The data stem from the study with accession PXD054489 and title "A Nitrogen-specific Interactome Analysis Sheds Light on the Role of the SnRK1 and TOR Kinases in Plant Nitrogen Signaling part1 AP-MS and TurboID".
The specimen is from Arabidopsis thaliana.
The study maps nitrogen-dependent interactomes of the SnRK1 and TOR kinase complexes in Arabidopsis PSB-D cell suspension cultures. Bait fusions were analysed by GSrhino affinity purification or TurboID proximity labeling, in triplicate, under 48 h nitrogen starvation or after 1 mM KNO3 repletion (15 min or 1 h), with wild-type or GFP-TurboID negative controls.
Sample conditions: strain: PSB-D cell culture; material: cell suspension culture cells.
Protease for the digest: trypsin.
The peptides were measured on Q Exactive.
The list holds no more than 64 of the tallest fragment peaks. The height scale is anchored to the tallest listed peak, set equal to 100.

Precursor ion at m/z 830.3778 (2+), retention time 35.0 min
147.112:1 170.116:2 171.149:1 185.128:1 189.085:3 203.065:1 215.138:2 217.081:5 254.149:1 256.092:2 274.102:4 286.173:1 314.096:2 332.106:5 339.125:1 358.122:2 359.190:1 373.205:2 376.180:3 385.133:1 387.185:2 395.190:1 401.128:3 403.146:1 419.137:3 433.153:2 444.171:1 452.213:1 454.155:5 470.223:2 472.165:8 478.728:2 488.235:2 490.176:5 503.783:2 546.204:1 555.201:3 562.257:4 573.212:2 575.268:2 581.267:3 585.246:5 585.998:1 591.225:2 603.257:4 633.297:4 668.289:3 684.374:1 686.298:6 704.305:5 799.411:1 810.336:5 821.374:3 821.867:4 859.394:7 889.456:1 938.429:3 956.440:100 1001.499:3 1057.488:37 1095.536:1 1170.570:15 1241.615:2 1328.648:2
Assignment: SEDSALTPPEAWGGDK 0.99
PTMs: none
Error: -0.8 ppm
Neutral mass: 1658.741 Da
Annotation: 147.112 (y1); 376.180 (y4); 562.257 (y5); 633.297 (y6); 859.394 (y8); 956.440 (y9); 478.728 (y9^2+); 1057.488 (y10); 1170.570 (y11); 1241.615 (y12); 1328.648 (y13); 217.081 (b2); 332.106 (b3); 419.137 (b4); 490.176 (b5); 603.257 (b6); 704.305 (b7); 938.429 (y9-H2O); 314.096 (b3-H2O); 401.128 (b4-H2O); 472.165 (b5-H2O); 585.246 (b6-H2O); 686.298 (b7-H2O); 189.085 (a2); 821.374 (precursor-H2O^2+); 821.867 (precursor-NH3^2+); 185.128 (internal AL); 203.065 (internal DS); 215.138 (internal LT); 256.092 (internal DSA-H2O); 274.102 (internal DSA); 286.173 (internal ALT); 373.205 (internal SALT); 387.185 (internal DSAL); 395.190 (internal PPEA); 403.146 (internal EDSA); 581.267 (internal PPEAW)